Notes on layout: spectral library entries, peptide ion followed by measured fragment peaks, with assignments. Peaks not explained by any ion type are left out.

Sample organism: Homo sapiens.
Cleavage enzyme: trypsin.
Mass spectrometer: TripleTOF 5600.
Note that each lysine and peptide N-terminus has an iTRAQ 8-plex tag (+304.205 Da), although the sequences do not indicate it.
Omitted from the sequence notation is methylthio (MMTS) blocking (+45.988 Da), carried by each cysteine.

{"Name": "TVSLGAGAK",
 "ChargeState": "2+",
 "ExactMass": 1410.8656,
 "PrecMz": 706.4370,
 "data": [[406.257, 0.706, "b1"], [451.312, 1.000, "y1"], [477.326, 0.200, "a2"], [505.328, 1.000, "b2"], [579.382, 0.700, "y3"], [592.353, 0.357, "b3"], [744.445, 0.300, "b5-H2O"], [762.464, 0.500, "b5"], [820.533, 0.401, "y6"], [833.494, 1.000, "b6"], [907.534, 0.840, "y7"], [961.545, 0.600, "b8"], [1006.617, 0.700, "y8"]]}
P(correct): 99%